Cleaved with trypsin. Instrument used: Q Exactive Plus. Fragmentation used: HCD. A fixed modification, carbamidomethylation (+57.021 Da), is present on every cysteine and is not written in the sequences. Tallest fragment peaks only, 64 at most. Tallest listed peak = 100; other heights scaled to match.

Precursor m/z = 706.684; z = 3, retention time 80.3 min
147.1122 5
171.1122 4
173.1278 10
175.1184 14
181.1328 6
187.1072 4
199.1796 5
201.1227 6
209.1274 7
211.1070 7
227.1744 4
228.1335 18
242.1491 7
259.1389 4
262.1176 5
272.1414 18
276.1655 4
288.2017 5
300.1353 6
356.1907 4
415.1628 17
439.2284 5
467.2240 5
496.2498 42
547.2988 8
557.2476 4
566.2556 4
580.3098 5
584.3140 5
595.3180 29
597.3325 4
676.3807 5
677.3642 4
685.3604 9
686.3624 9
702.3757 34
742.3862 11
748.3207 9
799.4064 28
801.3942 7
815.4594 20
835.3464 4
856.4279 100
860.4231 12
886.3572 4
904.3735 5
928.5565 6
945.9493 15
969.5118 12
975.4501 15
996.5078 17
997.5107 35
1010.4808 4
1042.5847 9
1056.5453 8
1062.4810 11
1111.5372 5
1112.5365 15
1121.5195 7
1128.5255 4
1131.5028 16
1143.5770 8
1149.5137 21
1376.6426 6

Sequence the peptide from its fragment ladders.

In neutral form, the 3+ precursor at m/z 706.684 has a mass of 2117.030 Da.

y ions: C-terminus first, starting mass water plus a proton (19.018):
y1 175.1184: +156.1006 = R
y2 276.1655: +101.0471 = T
y3 439.2284: +163.0629 = Y
y4 496.2498: +57.0214 = G
y5 595.3180: +99.0682 = V
y6 742.3862: +147.0682 = F
y7 799.4064: +57.0202 = G
y8 856.4279: +57.0215 = G
y9 969.5118: +113.0839 = L/I
y10 1056.5453: +87.0335 = S
y11 1143.5770: +87.0317 = S
Delta mass, final y ion to intact peptide (MH+): 974.46 = a gap, left open

b-ion ladder, read starting at the N-terminus, from a single proton (1.007):
b2 228.1335: +227.1262 = a gap (could be A + R, or L/I + N, or Q + V, in either order)
b4 547.2988: +319.1653 = a gap (could be R + Y, in either order)
b? 860.4231: +313.1243 = a gap, left open
b? 975.4501: +115.0270 = D
b? 1062.4810: +87.0309 = S
b? 1149.5137: +87.0327 = S
b? 1376.6426: +227.1289 = a gap (could be A + R, or L/I + N, or Q + V, in either order)

Sequence with mass gaps: {227.1262}{319.1653}{313.1243}DSSLGGFVGYTR. Mass does not tell L from I, so L stands for either.

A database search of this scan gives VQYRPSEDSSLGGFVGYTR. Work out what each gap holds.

- VQ: calculated 227.127, observed 227.1262
- YR: calculated 319.164, observed 319.1653
- PSE: calculated 313.127, observed 313.1243
Its calculated mass is 2117.018 Da, and the precursor gives 2117.030.

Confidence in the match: 0.90
Ion assignments: y1 = 175.1184, y2 = 276.1655, y3 = 439.2284, y4 = 496.2498, y5 = 595.3180, y6 = 742.3862, y7 = 799.4064, y8 = 856.4279, y9 = 969.5118, y10 = 1056.5453, y11 = 1143.5770, y17^2 = 945.9493, b2 = 228.1335, b4 = 547.2988, b7 = 860.4231, b8 = 975.4501, b9 = 1062.4810, b10 = 1149.5137, b13 = 1376.6426, y2-NH3 = 259.1389, b2-NH3 = 211.1070, b10-H2O = 1131.5028, b10-H2O^2 = 566.2556, a10 = 1121.5195, LG internal = 171.1122, SL-CO internal = 173.1278, SL internal = 201.1227, GGF internal = 262.1176, FVGY internal = 467.2240
Apparently also in the isolation window: GALQNIIPASTGAAK [z=2] - y1 = 147.1122, b3 = 242.1491, b6 = 597.3325, y8 = 702.3757, y9 = 815.4594, y11 = 1042.5847